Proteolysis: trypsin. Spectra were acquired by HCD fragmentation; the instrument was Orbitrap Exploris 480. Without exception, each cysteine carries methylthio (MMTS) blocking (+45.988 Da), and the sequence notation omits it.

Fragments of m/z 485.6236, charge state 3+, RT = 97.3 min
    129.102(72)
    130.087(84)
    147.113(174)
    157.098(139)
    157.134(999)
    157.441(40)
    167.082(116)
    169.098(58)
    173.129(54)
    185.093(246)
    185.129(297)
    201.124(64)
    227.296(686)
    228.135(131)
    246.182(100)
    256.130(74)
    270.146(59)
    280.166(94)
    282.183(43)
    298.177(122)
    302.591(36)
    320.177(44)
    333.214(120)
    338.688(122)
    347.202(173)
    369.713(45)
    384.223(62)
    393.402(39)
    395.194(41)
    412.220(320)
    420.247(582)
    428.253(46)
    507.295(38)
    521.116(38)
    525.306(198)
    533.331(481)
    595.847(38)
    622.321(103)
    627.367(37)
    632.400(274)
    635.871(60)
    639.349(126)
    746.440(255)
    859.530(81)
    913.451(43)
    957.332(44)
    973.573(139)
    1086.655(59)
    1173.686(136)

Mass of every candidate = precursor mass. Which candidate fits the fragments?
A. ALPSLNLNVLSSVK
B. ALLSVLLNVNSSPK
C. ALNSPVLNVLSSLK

A, ALPSLNLNVLSSVK. Matching the b and y ions to the spectrum gives 14 for A, 3 for B and 3 for C.

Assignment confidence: 99%
Annotation:
  129.102 y1-H2O
  130.087 y1-NH3
  147.113 y1
  157.098 PS-CO internal
  157.134 a2
  167.082 PS-H2O internal
  173.129 SL-CO internal
  185.093 PS internal
  185.129 b2
  201.124 SL internal
  228.135 LN internal
  246.182 y2
  280.166 LPS-H2O internal
  282.183 b3
  298.177 LPS internal
  333.214 y3
  412.220 PSLN internal
  420.247 y4
  428.253 SLNL internal
  525.306 PSLNL internal
  533.331 y5
  627.367 y12-NH3++
  632.400 y6
  635.871 y12++
  639.349 PSLNLN internal
  746.440 y7
  859.530 y8
  973.573 y9
  1086.655 y10
  1173.686 y11